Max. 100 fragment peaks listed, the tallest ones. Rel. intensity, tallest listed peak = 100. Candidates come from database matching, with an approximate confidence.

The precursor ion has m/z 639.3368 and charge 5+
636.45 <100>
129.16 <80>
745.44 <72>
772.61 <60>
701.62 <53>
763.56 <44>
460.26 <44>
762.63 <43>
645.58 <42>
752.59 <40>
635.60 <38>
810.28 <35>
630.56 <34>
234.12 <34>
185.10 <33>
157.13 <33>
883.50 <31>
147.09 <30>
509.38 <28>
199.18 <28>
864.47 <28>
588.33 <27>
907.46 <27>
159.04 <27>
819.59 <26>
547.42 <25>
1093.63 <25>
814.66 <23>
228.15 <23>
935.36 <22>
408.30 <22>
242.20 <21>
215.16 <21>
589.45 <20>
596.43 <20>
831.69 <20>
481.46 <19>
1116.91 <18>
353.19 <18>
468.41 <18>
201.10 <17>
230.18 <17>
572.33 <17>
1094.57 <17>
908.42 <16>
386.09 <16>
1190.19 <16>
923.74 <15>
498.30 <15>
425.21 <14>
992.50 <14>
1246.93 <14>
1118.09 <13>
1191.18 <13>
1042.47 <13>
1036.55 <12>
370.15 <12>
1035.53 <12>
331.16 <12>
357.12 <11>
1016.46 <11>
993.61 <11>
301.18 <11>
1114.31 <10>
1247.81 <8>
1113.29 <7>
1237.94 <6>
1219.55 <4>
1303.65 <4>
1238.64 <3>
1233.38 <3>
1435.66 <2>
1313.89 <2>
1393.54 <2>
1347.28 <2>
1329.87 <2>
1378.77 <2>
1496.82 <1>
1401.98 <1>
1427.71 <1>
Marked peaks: y1 at 147.09, y2 at 234.12, y4 at 460.26, y5 at 588.33, y8++ at 481.46, y12 at 1427.71, y16++ at 935.36, b3++ at 201.10, b8++ at 498.30, b13++ at 762.63, b14++ at 819.59, b15++ at 883.50, b19++ at 1116.91, b20++ at 1190.19, b21++ at 1246.93, b21+++ at 831.69, b22++ at 1303.65, y1-H2O at 129.16, b9-NH3 at 1093.63, b18+++ or y6 at 701.62, b9-NH3 isotope at 1094.57
Rank 1: KDRKPLQEDDVAEIQHAEEFLIKPESK
Conf.: 0.99
Modifications: none | Mass error: +0.4 ppm | Matched intensity: 32% | Cleavages seen: 13 of 26 | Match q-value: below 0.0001 | Protein's organism: Mus musculus

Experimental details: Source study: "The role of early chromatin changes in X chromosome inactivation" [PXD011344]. The sample derives from Mus musculus. Conditions of this sample: strain: TX1072 female embryonic stem cell line or derived clone; material: embryonic stem cell nuclear extract; extract: anti-FLAG immunoprecipitation, on-bead digest. Proteolysis was carried out with trypsin. Acquisition details: instrument Orbitrap Fusion, fragmentation HCD. Expect fragment mass errors of up to 0.5 m/z.